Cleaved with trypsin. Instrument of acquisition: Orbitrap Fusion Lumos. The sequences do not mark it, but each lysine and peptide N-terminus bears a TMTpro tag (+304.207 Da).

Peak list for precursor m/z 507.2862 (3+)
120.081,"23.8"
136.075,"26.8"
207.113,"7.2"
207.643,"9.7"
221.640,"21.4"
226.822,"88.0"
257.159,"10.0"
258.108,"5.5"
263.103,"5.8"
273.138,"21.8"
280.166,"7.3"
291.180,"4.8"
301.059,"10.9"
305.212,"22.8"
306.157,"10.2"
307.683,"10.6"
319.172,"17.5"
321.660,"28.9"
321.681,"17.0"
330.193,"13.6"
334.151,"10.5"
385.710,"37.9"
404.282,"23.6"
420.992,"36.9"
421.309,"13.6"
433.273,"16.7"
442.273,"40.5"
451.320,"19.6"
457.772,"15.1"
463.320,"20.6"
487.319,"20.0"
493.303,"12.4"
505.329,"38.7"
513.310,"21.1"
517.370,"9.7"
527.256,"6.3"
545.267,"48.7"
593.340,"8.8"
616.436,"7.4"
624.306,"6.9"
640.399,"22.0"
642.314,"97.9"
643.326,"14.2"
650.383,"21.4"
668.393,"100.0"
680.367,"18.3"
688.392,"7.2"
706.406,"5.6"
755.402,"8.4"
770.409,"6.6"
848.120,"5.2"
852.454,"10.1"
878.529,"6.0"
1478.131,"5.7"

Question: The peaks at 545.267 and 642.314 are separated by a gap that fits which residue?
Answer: The observed gap, 97.047, agrees with the residue mass of proline (P), 97.053.

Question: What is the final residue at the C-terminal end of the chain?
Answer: It is arginine (R).

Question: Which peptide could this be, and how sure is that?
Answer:
1. VTYPLPPEGSR (prob. 0.99)

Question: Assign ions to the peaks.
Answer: [(668.39, "b(3)"), (642.31, "y(6)"), (545.27, "y(5)"), (505.33, "b(2)"), (321.66, "y(6)++"), (136.08, "imm Y"), (404.28, "b(1)"), (305.21, "tag ion"), (640.40, "a(3)"), (273.14, "y(5)++"), (650.38, "b(3)-H2O"), (487.32, "b(2)-H2O"), (319.17, "y(3)"), (852.45, "y(8)"), (755.40, "y(7)"), (624.31, "y(6)-H2O"), (527.26, "y(5)-H2O"), (878.53, "b(5)")]

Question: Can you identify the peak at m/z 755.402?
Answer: What appears at m/z 755.402 is y(7), namely the last 7 residues (LPPEGSR), charge 1+.

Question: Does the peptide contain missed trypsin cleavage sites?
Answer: There are none.

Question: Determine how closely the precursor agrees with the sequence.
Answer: The deviation from the calculated m/z of 507.2862 is +0.1 ppm.